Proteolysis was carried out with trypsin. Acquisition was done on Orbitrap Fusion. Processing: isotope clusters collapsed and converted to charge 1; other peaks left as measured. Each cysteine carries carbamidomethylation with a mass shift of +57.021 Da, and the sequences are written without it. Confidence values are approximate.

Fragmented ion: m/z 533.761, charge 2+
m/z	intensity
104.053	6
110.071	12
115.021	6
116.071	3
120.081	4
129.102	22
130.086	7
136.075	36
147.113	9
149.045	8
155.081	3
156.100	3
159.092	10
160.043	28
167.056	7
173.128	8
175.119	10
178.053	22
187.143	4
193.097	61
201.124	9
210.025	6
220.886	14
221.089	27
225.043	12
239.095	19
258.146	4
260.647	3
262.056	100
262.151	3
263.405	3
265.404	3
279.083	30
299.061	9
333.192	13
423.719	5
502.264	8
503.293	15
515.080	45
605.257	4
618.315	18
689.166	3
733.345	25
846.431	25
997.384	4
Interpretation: GYLDDAREK - 0.99
Explained intensity: 38%
Backbone bonds with an ion: 5 of 8
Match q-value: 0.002
Measured neutral mass: 1065.507 Da
Interpreted peaks:
129.102: y1-H2O
130.086: y1-NH3
136.075: Y immonium
147.113: y1
193.097: a2
221.089: b2
258.146: y2-H2O
423.719: y7(2+)
503.293: y4
618.315: y5
733.345: y6
846.431: y7